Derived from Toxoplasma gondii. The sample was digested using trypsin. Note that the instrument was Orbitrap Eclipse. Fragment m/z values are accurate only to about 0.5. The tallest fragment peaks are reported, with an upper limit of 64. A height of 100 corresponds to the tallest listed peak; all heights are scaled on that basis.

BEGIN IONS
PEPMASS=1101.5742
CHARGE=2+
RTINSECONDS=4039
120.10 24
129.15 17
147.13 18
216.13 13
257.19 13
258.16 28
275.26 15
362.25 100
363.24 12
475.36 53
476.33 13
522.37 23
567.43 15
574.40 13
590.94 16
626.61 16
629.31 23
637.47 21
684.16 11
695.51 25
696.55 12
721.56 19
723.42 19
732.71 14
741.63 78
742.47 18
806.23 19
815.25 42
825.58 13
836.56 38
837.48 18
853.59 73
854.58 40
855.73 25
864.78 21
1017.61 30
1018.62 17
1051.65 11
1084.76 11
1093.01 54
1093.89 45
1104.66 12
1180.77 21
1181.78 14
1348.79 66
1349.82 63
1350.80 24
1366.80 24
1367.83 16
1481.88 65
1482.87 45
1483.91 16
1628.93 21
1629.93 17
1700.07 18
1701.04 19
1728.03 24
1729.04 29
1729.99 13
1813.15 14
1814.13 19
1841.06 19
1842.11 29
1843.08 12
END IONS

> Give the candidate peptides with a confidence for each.
RPSLLQGTPTEADDFVISQK [0.99]

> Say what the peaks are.
imm F = 120.10, y1-H2O or a1 = 129.15, y1 = 147.13, y2-H2O = 257.19, y2-NH3 = 258.16, y2 = 275.26, y3 = 362.25, y3 M+1 = 363.24, y4 = 475.36, y4 M+1 = 476.33, b5 = 567.43, y5 = 574.40, b11²⁺ = 590.94, b13²⁺ = 684.16, b6 = 695.51, b6 M+1 = 696.55, y6 = 721.56, b14²⁺ = 741.63, b15²⁺ = 815.25, a8 = 825.58, y7 = 836.56, y7 M+1 = 837.48, b8 = 853.59, b8 M+1 = 854.58, b10 = 1051.65, prec-H2O²⁺ = 1093.01, b11 = 1180.77, b11 M+1 = 1181.78, b13-H2O = 1348.79, b13 = 1366.80, b13 M+1 = 1367.83, b14 = 1481.88, b14 M+1 = 1482.87, b15 = 1628.93, b15 M+1 = 1629.93, b16 = 1728.03, b16 M+1 = 1729.04, b17 = 1841.06

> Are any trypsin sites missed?
Missed cleavages: none.

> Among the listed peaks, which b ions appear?
b5, b6, b8, b10, b11, b13, b14, b15, b16 and b17.

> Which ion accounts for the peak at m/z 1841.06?
The annotation at m/z 1841.06 is b17, which stands for the first 17 residues (RPSLLQGTPTEADDFVI), charge 1+.

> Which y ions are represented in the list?
y1, y2, y3, y4, y5, y6 and y7.